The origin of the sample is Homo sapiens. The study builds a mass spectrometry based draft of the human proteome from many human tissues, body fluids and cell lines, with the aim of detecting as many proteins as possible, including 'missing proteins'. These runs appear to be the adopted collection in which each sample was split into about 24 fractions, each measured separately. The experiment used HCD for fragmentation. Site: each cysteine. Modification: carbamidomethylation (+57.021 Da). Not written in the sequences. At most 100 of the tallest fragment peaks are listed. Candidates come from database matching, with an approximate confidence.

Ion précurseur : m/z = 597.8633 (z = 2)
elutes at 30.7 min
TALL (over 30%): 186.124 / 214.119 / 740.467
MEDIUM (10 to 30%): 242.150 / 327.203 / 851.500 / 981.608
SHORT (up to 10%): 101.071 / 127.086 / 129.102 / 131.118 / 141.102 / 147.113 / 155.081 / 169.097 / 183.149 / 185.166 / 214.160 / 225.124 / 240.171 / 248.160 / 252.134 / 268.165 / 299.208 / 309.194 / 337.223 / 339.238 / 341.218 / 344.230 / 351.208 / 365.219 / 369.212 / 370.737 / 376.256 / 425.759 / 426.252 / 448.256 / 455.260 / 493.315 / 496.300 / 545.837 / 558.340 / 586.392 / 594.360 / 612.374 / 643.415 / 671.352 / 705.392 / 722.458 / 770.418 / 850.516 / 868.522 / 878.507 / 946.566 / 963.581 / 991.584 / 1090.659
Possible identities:
1. NVIQPGPIKTK	confident
Modified residues: none | Chemical formula: C54H95N15O15 | Calculated monoisotopic mass: 1193.7132 Da | Species: Homo sapiens | Precursor neutral mass: 1193.712 Da | Stretches of unproven order: N1-V2, P7-I8
Fragment annotation:
mz,ion
101.071,imm Q
127.086,int(PG-CO)
129.102,y1-H2O
147.113,y1
155.081,int(PG)
186.124,a2
214.119,b2
242.150,int(IQ)
248.160,y2
252.134,int(PGP)
268.165,int(GPI)
299.208,a3
309.194,b3-H2O
327.203,b3
339.238,int(PIK)
341.218,int(VIQ)
365.219,int(PGPI)
370.737,y7 2+
376.256,y3
425.759,y8-H2O 2+
426.252,y8-NH3 2+
455.260,b4
493.315,int(PGPIK)
586.392,y5
594.360,int(PGPIKT)
643.415,y6
722.458,y7-H2O
740.467,y7
850.516,y8-H2O
851.500,y8-NH3
868.522,y8
981.608,y9